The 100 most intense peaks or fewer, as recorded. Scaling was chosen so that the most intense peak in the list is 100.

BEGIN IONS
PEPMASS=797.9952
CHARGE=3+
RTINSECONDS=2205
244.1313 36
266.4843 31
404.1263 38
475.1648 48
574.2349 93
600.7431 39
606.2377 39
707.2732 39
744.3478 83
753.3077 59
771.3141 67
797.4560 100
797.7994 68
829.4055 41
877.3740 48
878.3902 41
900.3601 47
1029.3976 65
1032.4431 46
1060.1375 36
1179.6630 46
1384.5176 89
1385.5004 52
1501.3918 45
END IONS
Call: YC[Carbamidomethyl]AQTFEENGDSLGIAC[Carbamidomethyl]ENVD
ID confidence: 90%
Modified residues: carbamidomethylation on C2 and carbamidomethylation on C17
Theoretical neutral mass: 2390.9631 Da
Matched intensity: 46%
Backbone bonds with an ion: 5 of 20
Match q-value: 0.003
Source protein: Uncharacterized protein (FEAC_20400, A0A0D8FSB6)
Location: 193-213
Precursor neutral mass: 2390.964 Da
Order not fixed by the main ion series: Y1-F6, N9-L13, G14-I15, A16-D21
Fragment matches: 707.27: y6, 877.37: y8, 771.31: b6, 900.36: b7, 1029.40: b8, 606.24: b5-H2O, 753.31: b6-H2O, 1384.52: b12-H2O, 1385.50: b12-NH3, 404.13: internal C[Carbamidomethyl]EN, 475.16: internal AC[Carbamidomethyl]EN

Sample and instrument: The analysed material came from Ferrimicrobium acidiphilum DSM 19497. Conditions of this sample: strain: DSM 19497; material: cells. Digestion enzyme: trypsin. Fragmentation: HCD; instrument: Orbitrap Fusion.